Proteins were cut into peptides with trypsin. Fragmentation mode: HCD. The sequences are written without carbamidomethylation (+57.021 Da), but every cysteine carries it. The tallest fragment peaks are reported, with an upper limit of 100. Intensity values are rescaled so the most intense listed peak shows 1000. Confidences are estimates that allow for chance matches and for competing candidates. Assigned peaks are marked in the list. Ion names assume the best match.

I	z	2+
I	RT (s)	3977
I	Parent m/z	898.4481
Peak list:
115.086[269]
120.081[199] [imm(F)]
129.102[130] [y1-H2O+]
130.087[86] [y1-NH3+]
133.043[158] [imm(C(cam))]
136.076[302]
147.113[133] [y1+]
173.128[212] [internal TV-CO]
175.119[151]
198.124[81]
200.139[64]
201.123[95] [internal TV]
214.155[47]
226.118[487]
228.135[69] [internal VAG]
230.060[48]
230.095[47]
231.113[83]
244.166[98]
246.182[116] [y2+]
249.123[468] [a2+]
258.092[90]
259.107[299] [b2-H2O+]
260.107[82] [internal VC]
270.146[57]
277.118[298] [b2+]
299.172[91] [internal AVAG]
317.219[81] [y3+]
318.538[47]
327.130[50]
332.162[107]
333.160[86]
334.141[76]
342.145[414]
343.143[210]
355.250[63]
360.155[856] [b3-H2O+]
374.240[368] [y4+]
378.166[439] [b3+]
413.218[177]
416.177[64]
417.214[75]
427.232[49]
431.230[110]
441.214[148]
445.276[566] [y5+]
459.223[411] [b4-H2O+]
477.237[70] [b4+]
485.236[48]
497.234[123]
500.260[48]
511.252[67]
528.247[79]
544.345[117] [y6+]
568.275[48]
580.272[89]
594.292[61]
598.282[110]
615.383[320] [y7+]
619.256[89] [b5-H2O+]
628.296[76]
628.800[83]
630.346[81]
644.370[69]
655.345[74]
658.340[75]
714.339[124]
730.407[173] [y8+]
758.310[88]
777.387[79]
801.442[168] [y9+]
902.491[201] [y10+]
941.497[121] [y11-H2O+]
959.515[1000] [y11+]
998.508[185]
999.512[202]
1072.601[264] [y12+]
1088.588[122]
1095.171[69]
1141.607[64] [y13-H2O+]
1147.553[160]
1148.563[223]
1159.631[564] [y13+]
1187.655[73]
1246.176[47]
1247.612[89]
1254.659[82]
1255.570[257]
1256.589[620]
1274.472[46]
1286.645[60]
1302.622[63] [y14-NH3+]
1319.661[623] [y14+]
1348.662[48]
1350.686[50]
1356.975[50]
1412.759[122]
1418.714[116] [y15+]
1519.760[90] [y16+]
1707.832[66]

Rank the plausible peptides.
EFTVCSIGTAN(deam)AVAGAVK - 99%

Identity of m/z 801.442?
Peak at m/z 801.442, assigned y9+: the last 9 residues (ANAVAGAVK), charge 1+.

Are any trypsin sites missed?
No, none.

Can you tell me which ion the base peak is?
m/z 959.515 is y11+: the last 11 residues (GTANAVAGAVK), charge 1+.

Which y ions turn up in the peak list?
y1, y2, y3, y4, y5, y6, y7, y8, y9, y10, y11, y12, y13, y14, y15 and y16.